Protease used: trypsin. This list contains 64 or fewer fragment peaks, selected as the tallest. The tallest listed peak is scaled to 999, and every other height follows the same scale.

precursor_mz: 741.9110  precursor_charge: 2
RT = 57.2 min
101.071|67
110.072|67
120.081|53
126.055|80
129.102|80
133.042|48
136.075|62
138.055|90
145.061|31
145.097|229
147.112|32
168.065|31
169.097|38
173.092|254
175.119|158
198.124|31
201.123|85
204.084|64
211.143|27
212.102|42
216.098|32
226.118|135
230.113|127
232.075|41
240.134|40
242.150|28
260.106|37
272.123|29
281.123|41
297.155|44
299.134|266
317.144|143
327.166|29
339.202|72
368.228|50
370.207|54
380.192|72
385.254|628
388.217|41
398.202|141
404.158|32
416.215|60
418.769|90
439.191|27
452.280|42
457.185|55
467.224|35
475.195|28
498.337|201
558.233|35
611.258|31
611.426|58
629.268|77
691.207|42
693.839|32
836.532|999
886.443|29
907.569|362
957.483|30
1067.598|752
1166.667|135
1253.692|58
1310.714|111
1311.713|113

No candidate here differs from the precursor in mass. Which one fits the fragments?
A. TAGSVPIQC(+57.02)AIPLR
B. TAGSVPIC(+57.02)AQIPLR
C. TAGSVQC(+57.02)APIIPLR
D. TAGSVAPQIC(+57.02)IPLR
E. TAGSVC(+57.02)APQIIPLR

The answer is E.

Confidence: 0.99
Fragment matches: [(101.071, "imm. Q"), (133.042, "imm. C(cam)"), (145.061, "internal GS"), (145.097, "a2"), (169.097, "internal AP"), (173.092, "b2"), (175.119, "y1"), (198.124, "internal PQ-CO"), (211.143, "internal IP"), (212.102, "b3-H2O"), (216.098, "internal AGS"), (226.118, "internal PQ"), (230.113, "b3"), (232.075, "internal C(+57.02)A"), (242.150, "internal QI"), (260.106, "internal VC(+57.02)"), (297.155, "internal APQ"), (299.134, "b4-H2O"), (317.144, "b4"), (339.202, "internal PQI"), (368.228, "y3-NH3"), (385.254, "y3"), (388.217, "a5"), (398.202, "b5-H2O"), (404.158, "internal GSVC(+57.02)"), (416.215, "b5"), (418.769, "y7 2+"), (452.280, "internal PQII"), (457.185, "internal C(+57.02)APQ"), (498.337, "y4"), (558.233, "b6-H2O"), (611.426, "y5"), (629.268, "b7-H2O"), (836.532, "y7"), (907.569, "y8"), (1067.598, "y9"), (1166.667, "y10"), (1253.692, "y11"), (1310.714, "y12"), (1311.713, "y12 isotope")]